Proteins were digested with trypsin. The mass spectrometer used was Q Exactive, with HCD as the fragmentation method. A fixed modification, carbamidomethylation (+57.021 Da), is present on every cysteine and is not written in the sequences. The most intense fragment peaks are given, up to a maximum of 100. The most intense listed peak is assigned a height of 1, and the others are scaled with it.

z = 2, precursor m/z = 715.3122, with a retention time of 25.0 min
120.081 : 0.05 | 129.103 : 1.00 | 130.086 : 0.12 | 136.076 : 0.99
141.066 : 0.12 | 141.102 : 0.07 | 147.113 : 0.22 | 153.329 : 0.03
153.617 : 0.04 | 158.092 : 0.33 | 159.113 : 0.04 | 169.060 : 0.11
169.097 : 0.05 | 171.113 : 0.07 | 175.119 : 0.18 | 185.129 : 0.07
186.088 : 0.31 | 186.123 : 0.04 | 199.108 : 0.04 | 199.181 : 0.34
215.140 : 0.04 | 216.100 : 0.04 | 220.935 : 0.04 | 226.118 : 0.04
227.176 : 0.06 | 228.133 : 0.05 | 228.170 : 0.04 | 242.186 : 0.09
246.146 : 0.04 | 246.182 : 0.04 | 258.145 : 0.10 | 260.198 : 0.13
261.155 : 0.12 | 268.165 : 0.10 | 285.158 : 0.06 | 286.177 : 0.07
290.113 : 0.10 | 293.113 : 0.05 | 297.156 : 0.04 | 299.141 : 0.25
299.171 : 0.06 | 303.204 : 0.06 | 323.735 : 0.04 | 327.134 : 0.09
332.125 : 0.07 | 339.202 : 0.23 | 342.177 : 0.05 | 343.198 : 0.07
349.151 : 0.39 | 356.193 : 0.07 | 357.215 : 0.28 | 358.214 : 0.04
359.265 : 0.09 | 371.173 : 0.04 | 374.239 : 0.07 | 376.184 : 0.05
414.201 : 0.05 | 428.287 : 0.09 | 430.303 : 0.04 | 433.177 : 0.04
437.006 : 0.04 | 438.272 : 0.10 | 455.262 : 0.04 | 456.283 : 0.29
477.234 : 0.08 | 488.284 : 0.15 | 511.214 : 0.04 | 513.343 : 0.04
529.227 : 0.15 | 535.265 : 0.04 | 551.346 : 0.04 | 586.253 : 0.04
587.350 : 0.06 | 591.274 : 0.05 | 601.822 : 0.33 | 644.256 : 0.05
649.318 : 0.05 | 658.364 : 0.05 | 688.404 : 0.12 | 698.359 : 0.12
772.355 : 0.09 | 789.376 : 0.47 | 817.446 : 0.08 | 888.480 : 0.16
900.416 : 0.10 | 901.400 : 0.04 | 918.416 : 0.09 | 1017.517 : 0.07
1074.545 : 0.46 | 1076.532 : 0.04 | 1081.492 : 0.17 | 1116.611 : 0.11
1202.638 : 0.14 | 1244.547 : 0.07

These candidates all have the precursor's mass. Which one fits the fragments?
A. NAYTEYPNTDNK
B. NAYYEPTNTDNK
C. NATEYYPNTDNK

It's B: NAYYEPTNTDNK. b and y ions that find a matching peak: 9 for A, 11 for B and 7 for C.

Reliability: 99%
Explained peaks: y1-H2O+ 129.103 | y1-NH3+ 130.086 | imm(Y) 136.076 | y1+ 147.113 | a2+ 158.092 | b2-NH3+ 169.060 | b2+ 186.088 | y2+ 261.155 | b3-NH3+ 332.125 | b3+ 349.151 | y3+ 376.184 | internal PTNT 414.201 | y4+ 477.234 | internal PTNTD 529.227 | y5+ 591.274 | y7-NH3+ 772.355 | y7+ 789.376 | y8-H2O+ 900.416 | y8-NH3+ 901.400 | y8+ 918.416 | y9+ 1081.492 | y10+ 1244.547